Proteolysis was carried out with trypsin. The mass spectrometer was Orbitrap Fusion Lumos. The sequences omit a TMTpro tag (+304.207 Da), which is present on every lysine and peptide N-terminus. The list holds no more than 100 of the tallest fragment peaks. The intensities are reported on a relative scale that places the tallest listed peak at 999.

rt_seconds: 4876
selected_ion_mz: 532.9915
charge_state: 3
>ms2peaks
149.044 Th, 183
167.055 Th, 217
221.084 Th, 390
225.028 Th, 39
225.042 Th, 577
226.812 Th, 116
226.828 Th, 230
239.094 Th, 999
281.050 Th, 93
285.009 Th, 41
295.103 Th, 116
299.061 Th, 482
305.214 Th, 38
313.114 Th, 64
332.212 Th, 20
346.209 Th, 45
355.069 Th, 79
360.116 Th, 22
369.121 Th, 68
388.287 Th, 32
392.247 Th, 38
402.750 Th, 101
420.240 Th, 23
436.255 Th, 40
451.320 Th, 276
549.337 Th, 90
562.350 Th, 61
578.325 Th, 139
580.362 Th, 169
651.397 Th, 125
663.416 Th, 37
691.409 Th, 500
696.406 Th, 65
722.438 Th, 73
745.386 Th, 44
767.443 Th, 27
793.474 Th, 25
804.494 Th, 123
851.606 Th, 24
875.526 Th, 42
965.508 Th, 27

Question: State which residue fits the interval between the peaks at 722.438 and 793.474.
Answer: A residue mass of 71.037, that of alanine (A), matches the observed gap of 71.036.

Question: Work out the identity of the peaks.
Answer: cleaved tag (305.214); b1 (392.247); y1 (451.320); y2-H2O (562.350); b2 (578.325); y2 (580.362); y3 (651.397); a3 (663.416); b3 (691.409); y4 (722.438); y5 (793.474); b4 (804.494); b5 (875.526)

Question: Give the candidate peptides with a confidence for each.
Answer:
1. SWLLAAAEK - very high

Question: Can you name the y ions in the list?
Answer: y1, y2, y3, y4 and y5.

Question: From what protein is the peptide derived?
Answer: Dys protein (dys, Q6MKN9), residues 169 to 177.

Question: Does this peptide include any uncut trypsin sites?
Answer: None.